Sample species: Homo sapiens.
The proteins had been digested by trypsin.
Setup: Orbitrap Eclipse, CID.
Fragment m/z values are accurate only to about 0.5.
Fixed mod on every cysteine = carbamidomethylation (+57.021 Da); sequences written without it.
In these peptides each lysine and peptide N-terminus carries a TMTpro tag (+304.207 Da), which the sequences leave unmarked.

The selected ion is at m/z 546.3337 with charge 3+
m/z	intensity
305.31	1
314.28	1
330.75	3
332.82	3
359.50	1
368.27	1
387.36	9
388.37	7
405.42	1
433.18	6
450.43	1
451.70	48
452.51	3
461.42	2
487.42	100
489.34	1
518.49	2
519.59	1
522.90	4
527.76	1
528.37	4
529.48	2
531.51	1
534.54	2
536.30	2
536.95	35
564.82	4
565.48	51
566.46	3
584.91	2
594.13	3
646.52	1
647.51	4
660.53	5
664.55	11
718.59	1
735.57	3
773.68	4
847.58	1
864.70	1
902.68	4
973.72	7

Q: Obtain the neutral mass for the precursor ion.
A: Neutral mass: 1635.979 Da; formula: (m/z − 1.00728) × 3.

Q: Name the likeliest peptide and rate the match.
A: NQLLEAVNK
Probability: 0.99

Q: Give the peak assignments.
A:
* 487.42 = b6^2+
* 565.48 = y2
* 451.70 = b5^2+
* 536.95 = b7^2+
* 664.55 = y3
* 387.36 = b4^2+
* 973.72 = b6
* 433.18 = y5^2+
* 660.53 = b3
* 647.51 = y3-NH3
* 773.68 = b4
* 902.68 = b5
* 594.13 = b8^2+
* 332.82 = y3^2+
* 735.57 = y4
* 566.46 = y2 M+1

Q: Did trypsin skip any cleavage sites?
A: Missed cleavages: none.

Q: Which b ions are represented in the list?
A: b3, b4, b5, b6, b7 and b8.